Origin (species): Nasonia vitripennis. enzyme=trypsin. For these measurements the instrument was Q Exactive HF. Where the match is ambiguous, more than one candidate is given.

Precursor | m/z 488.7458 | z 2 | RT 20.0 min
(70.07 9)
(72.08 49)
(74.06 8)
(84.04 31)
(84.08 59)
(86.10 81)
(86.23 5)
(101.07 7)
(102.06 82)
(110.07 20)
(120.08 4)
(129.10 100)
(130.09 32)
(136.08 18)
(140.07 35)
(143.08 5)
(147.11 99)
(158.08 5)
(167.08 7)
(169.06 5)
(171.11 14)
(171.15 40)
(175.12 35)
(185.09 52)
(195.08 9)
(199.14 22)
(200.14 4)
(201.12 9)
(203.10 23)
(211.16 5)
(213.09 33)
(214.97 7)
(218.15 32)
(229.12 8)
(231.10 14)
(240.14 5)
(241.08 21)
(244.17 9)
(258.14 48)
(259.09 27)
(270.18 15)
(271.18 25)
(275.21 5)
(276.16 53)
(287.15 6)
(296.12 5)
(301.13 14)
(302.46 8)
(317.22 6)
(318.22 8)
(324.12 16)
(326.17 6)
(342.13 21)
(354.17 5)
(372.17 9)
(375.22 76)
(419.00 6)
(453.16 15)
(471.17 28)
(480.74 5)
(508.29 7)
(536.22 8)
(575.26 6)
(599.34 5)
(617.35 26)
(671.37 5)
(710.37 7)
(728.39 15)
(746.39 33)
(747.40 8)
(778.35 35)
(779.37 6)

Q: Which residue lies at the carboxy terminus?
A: That is lysine (K).

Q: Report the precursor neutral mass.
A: The m/z less the proton mass (1.00728), all multiplied by 2, is 975.477 Da.

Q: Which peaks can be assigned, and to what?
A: {"147.11": "y1 +K", "276.16": "y2 +E", "375.22": "y3 +V", "617.35": "y5 +EI", "746.39": "y6 +E", "231.10": "b2 +ET", "129.10": "y1-H2O", "130.09": "y1-NH3", "258.14": "y2-H2O", "599.34": "y5-H2O", "728.39": "y6-H2O", "213.09": "b2-H2O", "342.13": "b3-H2O", "471.17": "b4-H2O", "102.06": "a1", "203.10": "a2", "201.12": "internal VE-CO", "229.12": "internal VE", "241.08": "internal EE-H2O", "259.09": "internal EE", "354.17": "internal EEI-H2O", "372.17": "internal EEI", "72.08": "imm. V", "74.06": "imm. T", "84.04": "imm. E-H2O", "84.08": "imm. K-NH3", "86.10": "imm. L/I"}

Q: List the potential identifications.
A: ETEEIVEK
Est. probability: 99%